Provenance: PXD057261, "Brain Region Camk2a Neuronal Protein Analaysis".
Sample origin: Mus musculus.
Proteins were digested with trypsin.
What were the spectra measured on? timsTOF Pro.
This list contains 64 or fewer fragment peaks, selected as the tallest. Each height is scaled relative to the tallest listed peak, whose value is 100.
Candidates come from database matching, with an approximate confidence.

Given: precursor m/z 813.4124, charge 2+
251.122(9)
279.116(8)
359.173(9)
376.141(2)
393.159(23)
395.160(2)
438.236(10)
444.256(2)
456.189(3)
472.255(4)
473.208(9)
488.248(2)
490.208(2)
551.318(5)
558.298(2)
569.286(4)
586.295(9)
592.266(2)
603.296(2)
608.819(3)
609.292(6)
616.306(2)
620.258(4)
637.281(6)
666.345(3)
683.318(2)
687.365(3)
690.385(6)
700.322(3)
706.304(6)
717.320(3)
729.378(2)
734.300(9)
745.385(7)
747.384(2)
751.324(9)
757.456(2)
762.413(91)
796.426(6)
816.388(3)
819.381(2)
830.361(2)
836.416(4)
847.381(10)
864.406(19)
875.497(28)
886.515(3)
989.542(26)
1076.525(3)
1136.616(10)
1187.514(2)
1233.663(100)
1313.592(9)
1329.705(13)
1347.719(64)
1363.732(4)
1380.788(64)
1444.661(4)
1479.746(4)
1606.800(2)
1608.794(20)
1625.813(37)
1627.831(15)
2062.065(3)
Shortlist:
- FMNPFNLPNLYQK	confident
PTMs: none
Elemental formula: C77H112N18O19S
Monoisotopic mass: 1624.8072 Da
Error: +1.9 ppm
Cleavages seen: 8 of 12
Protein match: Stress-induced-phosphoprotein 1 (Stip1, Q60864)
Location: 124-136
Observed mass: 1624.810 Da
Identified fragments: y3 +YQK at 438.236; y4 +L at 551.318; y6 +PN at 762.413; y7 +L at 875.497; y8 +N at 989.542; y9 +F at 1136.616; y10 +P at 1233.663; b2 +FM at 279.116; b3 +N at 393.159; b4 +P at 490.208; b5 +F at 637.281; b6 +N at 751.324; b7 +L at 864.406; y6-NH3 at 745.385; y10-NH3 2+ at 608.819; b5-NH3 at 620.258; b6-NH3 at 734.300; b7-NH3 at 847.381; a2 at 251.122; a7 at 836.416; precursor at 1625.813; internal NPF at 359.173; internal PFNL at 472.255; internal PNLY at 488.248; internal PNLYQ at 616.306